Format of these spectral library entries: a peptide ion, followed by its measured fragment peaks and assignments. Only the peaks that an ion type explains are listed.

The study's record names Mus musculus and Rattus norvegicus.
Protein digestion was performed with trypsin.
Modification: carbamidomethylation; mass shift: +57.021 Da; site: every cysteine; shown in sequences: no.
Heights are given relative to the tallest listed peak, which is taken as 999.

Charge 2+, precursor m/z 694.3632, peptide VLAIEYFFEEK
120.081 210 immonium F
129.102 116 y1-H2O
130.087 56 y1-NH3
136.076 80 immonium Y
147.113 107 y1
157.134 260 internal LA-CO
185.130 199 internal LA
185.165 999 a2
213.159 723 b2
243.135 68 internal IE
258.145 97 y2-H2O
276.157 106 y2
284.197 431 b3
293.113 64 internal EY
311.139 48 internal YF
314.172 115 internal AIE
387.187 129 y3-H2O
405.202 100 y3
422.168 56 internal EYF-H2O
424.190 53 internal FFE
440.180 90 internal EYF
552.268 260 y4
699.335 149 y5
862.397 256 y6
973.422 97 y7-H2O
991.445 249 y7
1104.519 174 y8
1175.569 250 y9
How sure: very strong

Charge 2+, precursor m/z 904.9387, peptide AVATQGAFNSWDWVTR
101.071 173 immonium Q
143.118 384 a2
171.112 655 b2
175.119 285 y1
230.113 222 internal TQ
242.150 304 b3
276.167 282 y2
358.172 129 internal ATQG
561.312 709 y4
676.341 310 y5
862.428 370 y6
949.447 374 y7
1063.493 492 y8
1210.562 587 y9
1281.585 218 y10
1338.632 999 y11
1466.660 207 y12
How sure: very strong